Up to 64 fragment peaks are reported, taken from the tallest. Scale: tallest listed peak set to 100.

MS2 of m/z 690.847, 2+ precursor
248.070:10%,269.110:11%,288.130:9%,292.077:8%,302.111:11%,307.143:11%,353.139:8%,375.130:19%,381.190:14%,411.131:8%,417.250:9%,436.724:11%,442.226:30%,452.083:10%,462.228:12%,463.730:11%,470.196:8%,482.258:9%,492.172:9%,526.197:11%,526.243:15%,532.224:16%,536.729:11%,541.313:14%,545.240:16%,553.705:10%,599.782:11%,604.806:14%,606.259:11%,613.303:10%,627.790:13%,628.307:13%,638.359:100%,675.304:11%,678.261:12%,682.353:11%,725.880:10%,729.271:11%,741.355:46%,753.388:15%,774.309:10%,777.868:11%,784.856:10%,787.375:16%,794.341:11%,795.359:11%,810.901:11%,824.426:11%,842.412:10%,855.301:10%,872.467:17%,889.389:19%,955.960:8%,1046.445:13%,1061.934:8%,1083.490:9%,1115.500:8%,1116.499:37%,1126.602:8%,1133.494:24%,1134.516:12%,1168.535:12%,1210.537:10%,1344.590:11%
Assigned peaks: 541.313 y5, 638.359 y6, 753.388 y7, 1168.535 y10, 442.226 b4, 628.307 b5
Rank 1: LVNDWDPPTPAR - 0.90
Mods: none
Chemical formula: C62H93N17O19
Calculated mass: 1379.6834 Da
Intensity explained: 20%
Backbone bonds with an ion: 5 of 11
From protein: Tektin-like protein 1 (Tektl1, Q9D4K7)
Residues: 480-491
Taxon: Mus musculus
Measured neutral mass: 1379.679 Da
Order not shown by the fragments: L1-V2, N3-D4, P8-R12

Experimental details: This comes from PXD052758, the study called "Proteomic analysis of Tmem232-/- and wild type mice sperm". Sample from Mus musculus. Sample conditions: material: sperm from caudal epididymis; time: 8 weeks old; multiplexed genotypes: Tmem232 knockout and wild type. Protease used: trypsin. Note that the instrument was timsTOF Pro. The software merged each recognised isotope cluster into one peak at charge 1.